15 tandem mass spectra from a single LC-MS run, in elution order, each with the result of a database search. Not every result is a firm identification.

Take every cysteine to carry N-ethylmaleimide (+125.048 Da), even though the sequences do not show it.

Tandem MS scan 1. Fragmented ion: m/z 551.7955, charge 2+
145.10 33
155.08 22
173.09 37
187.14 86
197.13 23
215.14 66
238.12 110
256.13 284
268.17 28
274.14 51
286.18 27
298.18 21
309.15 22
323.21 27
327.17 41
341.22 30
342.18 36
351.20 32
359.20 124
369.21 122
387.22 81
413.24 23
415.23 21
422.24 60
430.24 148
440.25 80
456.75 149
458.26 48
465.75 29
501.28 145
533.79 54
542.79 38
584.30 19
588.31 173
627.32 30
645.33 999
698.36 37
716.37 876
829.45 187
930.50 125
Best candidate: ATTLAGSAAPSR
Est. probability: 99%
Chemical formula: C45H79N15O17
Monoisotopic mass: 1101.5778 Da
Peak annotations: y3 (359.20); y4 (430.24); y5 (501.28); y6 (588.31); y7 (645.33); y8 (716.37); y9 (829.45); y9^2 (415.23); y10 (930.50); y10^2 (465.75); b2 (173.09); b3 (274.14); b4 (387.22); b5 (458.26); y3-NH3 (342.18); y7-H2O (627.32); y8-H2O (698.36); y10-H2O^2 (456.75); b2-H2O (155.08); b3-H2O (256.13); b4-H2O (369.21); b5-H2O (440.25); b7-H2O (584.30); a2 (145.10); p-H2O^2 (542.79); TL-CO internal (187.14); TL-H2O internal (197.13); TL internal (215.14); TLA-H2O internal (268.17); TLA internal (286.18); SAAP internal (327.17)

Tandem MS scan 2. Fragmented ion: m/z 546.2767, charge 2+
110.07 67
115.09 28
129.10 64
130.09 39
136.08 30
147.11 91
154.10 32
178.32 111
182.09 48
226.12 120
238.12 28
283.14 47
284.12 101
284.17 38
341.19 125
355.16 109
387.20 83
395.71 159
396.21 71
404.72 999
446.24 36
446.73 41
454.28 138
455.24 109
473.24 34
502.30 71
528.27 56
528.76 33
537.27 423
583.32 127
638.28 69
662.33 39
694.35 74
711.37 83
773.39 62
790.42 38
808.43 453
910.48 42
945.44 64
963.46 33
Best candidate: (pyro)-QATPQELGHK
Est. probability: 99%
Chemical formula: C47H74N14O16
Monoisotopic mass: 1090.5407 Da
Peak annotations: y1 (147.11); y2 (284.17); y3 (341.19); y4 (454.28); y5 (583.32); y6 (711.37); y7 (808.43); y7^2 (404.72); y8^2 (455.24); b3 (284.12); b6 (638.28); b9 (945.44); y1-H2O (129.10); y1-NH3 (130.09); y6-NH3 (694.35); y7-H2O (790.42); y7-H2O^2 (395.71); y7-NH3^2 (396.21); y8-H2O^2 (446.24); y8-NH3^2 (446.73); p-H2O^2 (537.27); PQ internal (226.12); PQE internal (355.16); Imm-H (110.07)

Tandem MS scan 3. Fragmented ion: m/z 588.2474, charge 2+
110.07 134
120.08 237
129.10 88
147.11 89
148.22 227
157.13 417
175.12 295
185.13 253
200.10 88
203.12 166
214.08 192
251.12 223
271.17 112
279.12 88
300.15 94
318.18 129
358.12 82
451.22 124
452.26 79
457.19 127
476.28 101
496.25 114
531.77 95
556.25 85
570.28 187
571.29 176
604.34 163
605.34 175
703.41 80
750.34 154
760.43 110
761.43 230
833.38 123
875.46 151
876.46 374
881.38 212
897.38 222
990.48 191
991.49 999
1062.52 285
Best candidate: FMM(ox)ANGEMTK
Est. probability: 85%
Chemical formula: C48H78N12O16S3
Monoisotopic mass: 1174.4821 Da
Peak annotations: y1 (147.11); y7 (750.34); y8 (897.38); b2 (279.12); y1-H2O (129.10); y8-CH4SO (833.38); a2 (251.12); p-CH4SO^2 (556.25); Imm-F (120.08)

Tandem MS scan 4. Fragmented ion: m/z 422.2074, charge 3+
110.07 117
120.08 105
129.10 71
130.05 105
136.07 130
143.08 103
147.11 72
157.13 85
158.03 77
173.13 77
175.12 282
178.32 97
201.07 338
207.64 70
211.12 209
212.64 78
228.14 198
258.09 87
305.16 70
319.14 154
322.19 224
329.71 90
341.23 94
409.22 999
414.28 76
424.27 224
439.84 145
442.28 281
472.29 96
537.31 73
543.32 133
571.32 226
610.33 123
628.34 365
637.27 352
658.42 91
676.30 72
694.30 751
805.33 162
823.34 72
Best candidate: ARLTEGCSFR
Est. probability: 99%
Chemical formula: C53H85N17O17S
Monoisotopic mass: 1263.6030 Da
Peak annotations: y1 (175.12); y2 (322.19); y3 (409.22); y4 (637.27); y4^2 (319.14); y5 (694.30); y6 (823.34); b2 (228.14); b3 (341.23); b4 (442.28); b5 (571.32); b6 (628.34); y2-NH3 (305.16); y5-H2O (676.30); y6-H2O (805.33); b2-NH3 (211.12); b4-H2O (424.27); b4-H2O^2 (212.64); b6-H2O (610.33); a4 (414.28); a5 (543.32); Imm-F (120.08)

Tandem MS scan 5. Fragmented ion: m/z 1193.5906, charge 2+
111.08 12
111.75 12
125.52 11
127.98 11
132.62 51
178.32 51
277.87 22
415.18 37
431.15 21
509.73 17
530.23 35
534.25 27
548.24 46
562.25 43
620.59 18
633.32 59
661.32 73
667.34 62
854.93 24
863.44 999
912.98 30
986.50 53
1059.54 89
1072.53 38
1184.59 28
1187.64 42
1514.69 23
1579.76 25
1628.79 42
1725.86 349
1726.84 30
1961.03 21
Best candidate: LEGDFVPPQSEKPTGQESLAEK
Est. probability: 90%
Chemical formula: C104H164N26O38
Monoisotopic mass: 2385.1700 Da
Peak annotations: y10 (1059.54); y11 (1187.64); y15 (1628.79); y16 (1725.86); y16^2 (863.44); y17^2 (912.98); y18^2 (986.50); y20^2 (1072.53); b4 (415.18); b5 (562.25); b6 (661.32); y16-NH3^2 (854.93); a5 (534.25); a6 (633.32); p-H2O^2 (1184.59); PPQSEK internal (667.34)

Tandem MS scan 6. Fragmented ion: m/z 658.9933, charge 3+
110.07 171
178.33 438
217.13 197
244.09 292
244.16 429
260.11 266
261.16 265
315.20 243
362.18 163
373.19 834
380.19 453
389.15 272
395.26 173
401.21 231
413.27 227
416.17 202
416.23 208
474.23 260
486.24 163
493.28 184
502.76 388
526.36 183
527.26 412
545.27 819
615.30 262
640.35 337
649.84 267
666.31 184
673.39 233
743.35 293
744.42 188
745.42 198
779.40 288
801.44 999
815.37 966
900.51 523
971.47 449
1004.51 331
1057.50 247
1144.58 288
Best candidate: (ac)-AHHNIQLDPQLVM(ox)SDAK
Est. probability: 90%
Chemical formula: C84H135N25O28S
Monoisotopic mass: 1973.9629 Da
Peak annotations: y6 (666.31); y7 (779.40); y9 (1004.51); y9^2 (502.76); b5 (615.30); b6 (743.35); b8 (971.47); b8^2 (486.24); Imm-H (110.07)

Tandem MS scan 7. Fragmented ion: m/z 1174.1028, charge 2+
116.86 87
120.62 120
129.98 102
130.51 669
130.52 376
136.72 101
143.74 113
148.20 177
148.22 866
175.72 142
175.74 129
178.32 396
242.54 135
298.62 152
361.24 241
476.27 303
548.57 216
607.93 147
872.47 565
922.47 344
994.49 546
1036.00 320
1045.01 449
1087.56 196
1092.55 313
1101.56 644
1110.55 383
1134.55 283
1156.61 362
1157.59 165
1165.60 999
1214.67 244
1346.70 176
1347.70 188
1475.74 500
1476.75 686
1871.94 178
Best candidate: LWNSQHRPDLVEPALDDTLK
Est. probability: 90%
Chemical formula: C104H163N29O33
Monoisotopic mass: 2346.1968 Da
Peak annotations: y3 (361.24); y4 (476.27); y8 (872.47); b7 (922.47); b9 (1134.55); b11 (1346.70); b12 (1475.74); b16 (1871.94); b18-NH3^2 (1036.00); b19-NH3^2 (1092.55); p-NH3^2 (1165.60); b11 isotope (1347.70); b12 isotope (1476.75)

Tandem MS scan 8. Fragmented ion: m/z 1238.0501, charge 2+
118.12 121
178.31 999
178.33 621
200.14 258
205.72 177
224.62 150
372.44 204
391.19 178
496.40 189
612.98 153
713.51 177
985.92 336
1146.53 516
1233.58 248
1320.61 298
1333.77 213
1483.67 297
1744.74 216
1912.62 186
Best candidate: NLYNPENFYSSPEGGGAGNNFAR
Est. probability: 90%
Chemical formula: C108H151N31O37
Monoisotopic mass: 2474.0887 Da
Peak annotations: y12 (1146.53); y13 (1233.58); y14 (1320.61); y15 (1483.67); y17 (1744.74); y19^2 (985.92); b3 (391.19); a2 (200.14)

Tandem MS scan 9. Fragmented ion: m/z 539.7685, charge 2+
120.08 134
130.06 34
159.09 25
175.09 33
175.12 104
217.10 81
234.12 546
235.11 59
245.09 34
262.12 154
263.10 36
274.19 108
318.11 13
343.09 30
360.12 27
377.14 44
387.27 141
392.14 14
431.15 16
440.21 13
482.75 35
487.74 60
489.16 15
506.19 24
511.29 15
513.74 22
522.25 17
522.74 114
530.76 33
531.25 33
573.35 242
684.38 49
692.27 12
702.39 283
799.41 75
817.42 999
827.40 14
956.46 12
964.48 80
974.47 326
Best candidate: NFDEWIVR
Est. probability: 99%
Chemical formula: C50H71N13O14
Monoisotopic mass: 1077.5243 Da
Peak annotations: y1 (175.12); y2 (274.19); y3 (387.27); y4 (573.35); y5 (702.39); y6 (817.42); y7 (964.48); y7^2 (482.75); b2 (262.12); b3 (377.14); b4 (506.19); b5 (692.27); y5-H2O (684.38); y6-H2O (799.41); b2-NH3 (245.09); b3-NH3 (360.12); b4-NH3 (489.16); a2 (234.12); p-H2O^2 (530.76); p-NH3^2 (531.25); FD-CO internal (235.11); FD internal (263.10); FDE internal (392.14); DEW internal (431.15); Imm-F (120.08); Imm-W (159.09)

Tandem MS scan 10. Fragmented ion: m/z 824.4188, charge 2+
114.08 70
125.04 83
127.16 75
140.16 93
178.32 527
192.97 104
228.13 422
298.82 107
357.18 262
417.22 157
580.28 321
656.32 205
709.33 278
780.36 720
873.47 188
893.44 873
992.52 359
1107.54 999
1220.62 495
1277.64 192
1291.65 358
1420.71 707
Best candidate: VQEALDVLAEYNQR
Est. probability: 99%
Chemical formula: C71H114N20O25
Monoisotopic mass: 1646.8264 Da
Peak annotations: y3 (417.22); y4 (580.28); y5 (709.33); y6 (780.36); y7 (893.44); y8 (992.52); y9 (1107.54); y10 (1220.62); y11 (1291.65); y12 (1420.71); b2 (228.13); b3 (357.18); b6 (656.32)

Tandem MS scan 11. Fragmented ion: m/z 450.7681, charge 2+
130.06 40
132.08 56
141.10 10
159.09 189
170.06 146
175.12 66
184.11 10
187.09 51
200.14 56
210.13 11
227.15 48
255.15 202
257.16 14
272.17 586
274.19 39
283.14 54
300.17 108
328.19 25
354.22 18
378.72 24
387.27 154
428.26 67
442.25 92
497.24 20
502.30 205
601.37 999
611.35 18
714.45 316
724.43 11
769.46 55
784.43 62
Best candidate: WIVDLVR
Est. probability: 99%
Chemical formula: C43H69N11O10
Monoisotopic mass: 899.5229 Da
Peak annotations: y1 (175.12); y2 (274.19); y3 (387.27); y4 (502.30); y5 (601.37); y6 (714.45); b2 (300.17); y2-NH3 (257.16); a2 (272.17); p-NH3^2 (442.25); IVD internal (328.19); Imm-W (159.09)

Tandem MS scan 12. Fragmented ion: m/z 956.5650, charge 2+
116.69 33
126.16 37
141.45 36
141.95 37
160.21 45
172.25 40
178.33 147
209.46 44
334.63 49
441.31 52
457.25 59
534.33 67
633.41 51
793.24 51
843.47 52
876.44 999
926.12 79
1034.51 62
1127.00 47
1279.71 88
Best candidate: LIHLGVPTAQLSEPVPLK
Est. probability: 60%
Peak annotations: y12 (1279.71); y16^2 (843.47); b5 (534.33); b6 (633.41)

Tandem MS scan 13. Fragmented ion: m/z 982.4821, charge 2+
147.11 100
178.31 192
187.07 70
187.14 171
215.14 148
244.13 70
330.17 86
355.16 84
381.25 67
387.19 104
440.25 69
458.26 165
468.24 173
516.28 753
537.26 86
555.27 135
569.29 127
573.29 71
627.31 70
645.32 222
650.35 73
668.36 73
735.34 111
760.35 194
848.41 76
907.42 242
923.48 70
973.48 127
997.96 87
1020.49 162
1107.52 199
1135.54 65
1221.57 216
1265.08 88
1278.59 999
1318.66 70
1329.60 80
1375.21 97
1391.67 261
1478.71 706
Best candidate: TLDGVSIGNSLFDEPGSQK
Est. probability: 99%
Chemical formula: C84H134N22O32
Monoisotopic mass: 1962.9535 Da
Peak annotations: y1 (147.11); y5 (516.28); y6 (645.32); y7 (760.35); y8 (907.42); y9 (1020.49); y10 (1107.52); y11 (1221.57); y12 (1278.59); y13 (1391.67); y14 (1478.71); b2 (215.14); b3 (330.17); b4 (387.19); b6 (573.29); y6-H2O (627.31); b5-H2O (468.24); b6-H2O (555.27); b7-H2O (668.36); a2 (187.14); p-H2O^2 (973.48); GVS internal (244.13)

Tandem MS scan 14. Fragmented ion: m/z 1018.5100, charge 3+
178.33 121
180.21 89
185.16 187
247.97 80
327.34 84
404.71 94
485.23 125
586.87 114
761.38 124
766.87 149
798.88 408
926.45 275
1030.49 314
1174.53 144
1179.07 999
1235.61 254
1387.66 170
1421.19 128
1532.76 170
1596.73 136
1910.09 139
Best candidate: IVNEQLPLSPHQTPPIDTM(ox)PGWTFYR
Est. probability: 90%
Chemical formula: C140H209N35O40S
Monoisotopic mass: 3052.5117 Da
Peak annotations: y7 (926.45); y9 (1174.53); y13^2 (798.88); y17^2 (1030.49); y20^2 (1179.07); y21^2 (1235.61); y24^2 (1421.19); y13-CH4SO (1532.76); y13-CH4SO^2 (766.87); a2 (185.16); NEQL internal (485.23)

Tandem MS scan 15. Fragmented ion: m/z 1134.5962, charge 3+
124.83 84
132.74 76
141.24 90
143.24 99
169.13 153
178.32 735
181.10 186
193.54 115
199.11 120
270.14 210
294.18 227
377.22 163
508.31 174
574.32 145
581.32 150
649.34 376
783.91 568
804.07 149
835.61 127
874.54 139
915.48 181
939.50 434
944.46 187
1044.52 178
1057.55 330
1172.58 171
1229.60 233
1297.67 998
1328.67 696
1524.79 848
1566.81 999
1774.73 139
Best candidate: KGESISAAAEIDGVPVPTLPATPGVEANGVGEQIK
Est. probability: 90%
Chemical formula: C148H245N39O52
Monoisotopic mass: 3400.7726 Da
Peak annotations: y5 (574.32); y10 (1044.52); y13 (1297.67); y13^2 (649.34); y16 (1566.81); y16^2 (783.91); y19^2 (939.50); b10 (944.46); b11 (1057.55); b12 (1172.58); b13 (1229.60); b14 (1328.67); b16 (1524.79); PT-H2O internal (181.10); PT internal (199.11); PAT internal (270.14); PVP internal (294.18); PVPTL internal (508.31); PTLPAT internal (581.32)

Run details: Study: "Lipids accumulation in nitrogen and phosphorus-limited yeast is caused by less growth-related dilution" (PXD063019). The study covers Yarrowia lipolytica and Rhodotorula toruloides. Conditions of this sample: strain: IFO0880; material: cells; method: label-free data-dependent acquisition, Orbitrap Fusion Lumos. Cleavage enzyme: trypsin. The method of fragmentation was HCD.